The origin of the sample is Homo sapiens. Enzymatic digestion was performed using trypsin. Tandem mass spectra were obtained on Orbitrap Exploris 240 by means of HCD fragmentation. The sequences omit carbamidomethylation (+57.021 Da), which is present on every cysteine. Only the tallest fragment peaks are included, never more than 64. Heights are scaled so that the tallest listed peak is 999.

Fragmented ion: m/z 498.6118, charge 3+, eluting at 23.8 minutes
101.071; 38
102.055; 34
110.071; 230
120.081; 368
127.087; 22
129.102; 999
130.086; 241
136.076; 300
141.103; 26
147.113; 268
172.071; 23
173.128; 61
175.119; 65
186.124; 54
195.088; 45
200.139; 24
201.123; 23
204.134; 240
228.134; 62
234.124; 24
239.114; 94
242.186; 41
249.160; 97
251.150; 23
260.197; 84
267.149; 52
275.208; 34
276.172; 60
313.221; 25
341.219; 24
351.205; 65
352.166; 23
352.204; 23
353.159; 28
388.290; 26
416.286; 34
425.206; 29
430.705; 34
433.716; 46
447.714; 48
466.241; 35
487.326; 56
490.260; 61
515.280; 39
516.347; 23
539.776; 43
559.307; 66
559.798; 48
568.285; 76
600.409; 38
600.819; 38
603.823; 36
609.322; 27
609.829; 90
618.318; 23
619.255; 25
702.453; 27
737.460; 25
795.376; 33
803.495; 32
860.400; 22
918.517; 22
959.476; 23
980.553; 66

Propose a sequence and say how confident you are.
FKTHNEHLAGVLK 0.99

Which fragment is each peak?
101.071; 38 [unknown]
102.055; 34 [immonium E]
110.071; 230 [immonium H]
120.081; 368 [immonium F]
127.087; 22 [unknown]
129.102; 999 [y1-H2O]
130.086; 241 [y1-NH3]
136.076; 300 [unknown]
141.103; 26 [unknown]
147.113; 268 [y1]
172.071; 23 [unknown]
173.128; 61 [unknown]
175.119; 65 [unknown]
186.124; 54 [unknown]
195.088; 45 [unknown]
200.139; 24 [unknown]
201.123; 23 [unknown]
204.134; 240 [unknown]
228.134; 62 [int AGV]
234.124; 24 [unknown]
239.114; 94 [unknown]
242.186; 41 [y2-H2O]
249.160; 97 [unknown]
251.150; 23 [unknown]
260.197; 84 [y2]
267.149; 52 [unknown]
275.208; 34 [unknown]
276.172; 60 [b2]
313.221; 25 [unknown]
341.219; 24 [int LAGV]
351.205; 65 [unknown]
352.166; 23 [unknown]
352.204; 23 [unknown]
353.159; 28 [int THN]
388.290; 26 [unknown]
416.286; 34 [y4]
425.206; 29 [unknown]
430.705; 34 [unknown]
433.716; 46 [unknown]
447.714; 48 [b7(2+)]
466.241; 35 [unknown]
487.326; 56 [y5]
490.260; 61 [unknown]
515.280; 39 [unknown]
516.347; 23 [unknown]
539.776; 43 [b9(2+)]
559.307; 66 [y10(2+)]
559.798; 48 [unknown]
568.285; 76 [b10(2+)]
600.409; 38 [y6]
600.819; 38 [unknown]
603.823; 36 [unknown]
609.322; 27 [unknown]
609.829; 90 [y11(2+)]
618.318; 23 [unknown]
619.255; 25 [unknown]
702.453; 27 [unknown]
737.460; 25 [y7]
795.376; 33 [unknown]
803.495; 32 [unknown]
860.400; 22 [unknown]
918.517; 22 [unknown]
959.476; 23 [unknown]
980.553; 66 [y9]

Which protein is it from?
Transcription initiation factor IIE subunit beta (GTF2E2, P29084), residues 270 to 282.